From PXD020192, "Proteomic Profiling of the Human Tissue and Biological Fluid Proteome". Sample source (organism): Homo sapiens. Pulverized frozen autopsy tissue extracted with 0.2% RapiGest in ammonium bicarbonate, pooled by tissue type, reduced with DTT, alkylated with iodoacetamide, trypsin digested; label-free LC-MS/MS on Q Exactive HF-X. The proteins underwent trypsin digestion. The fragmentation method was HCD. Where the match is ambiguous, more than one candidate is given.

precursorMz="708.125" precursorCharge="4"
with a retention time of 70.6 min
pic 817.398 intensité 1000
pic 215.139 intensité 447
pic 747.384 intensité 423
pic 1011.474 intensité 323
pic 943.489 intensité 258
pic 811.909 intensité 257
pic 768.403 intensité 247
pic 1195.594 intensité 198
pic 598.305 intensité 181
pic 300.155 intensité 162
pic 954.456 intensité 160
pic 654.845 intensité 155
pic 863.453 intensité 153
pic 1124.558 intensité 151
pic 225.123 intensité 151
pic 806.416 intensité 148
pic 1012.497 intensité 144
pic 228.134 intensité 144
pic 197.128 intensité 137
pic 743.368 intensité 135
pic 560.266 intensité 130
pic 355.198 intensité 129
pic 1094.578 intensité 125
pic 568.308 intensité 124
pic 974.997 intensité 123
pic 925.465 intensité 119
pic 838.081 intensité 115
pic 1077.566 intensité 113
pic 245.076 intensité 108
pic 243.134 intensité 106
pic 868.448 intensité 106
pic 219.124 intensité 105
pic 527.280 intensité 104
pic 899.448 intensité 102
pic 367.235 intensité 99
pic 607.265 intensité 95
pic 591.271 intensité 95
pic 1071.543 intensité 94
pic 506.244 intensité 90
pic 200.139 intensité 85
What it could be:
* ELGLNPEKVNIEGGAIALGHPLGASGC(+57.02)R 0.99
Chemical formula: C121H201N37O39S
Share of listed intensity explained: 79%
Cleavages seen: 16 of 27
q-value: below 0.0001
Taxon: Homo sapiens
Neutral mass: 2828.471 Da
Labelled peaks: 200.139 = LN-CO internal, 215.139 = a2, 225.123 = b2-H2O, 228.134 = LN internal, 243.134 = b2, 300.155 = b3, 355.198 = PEK internal, 506.244 = y10++, 527.280 = b5, 568.308 = PEKVN internal, 598.305 = y12++, 607.265 = y6, 654.845 = y13++, 747.384 = y16++, 768.403 = y23+++, 806.416 = y24+++, 811.909 = y17++, 817.398 = y8, 863.453 = b8-H2O, 868.448 = y18++, 925.465 = y19++, 954.456 = y9, 974.997 = y20++, 1011.474 = y10, 1077.566 = b10-NH3, 1094.578 = b10, 1124.558 = y11, 1195.594 = y12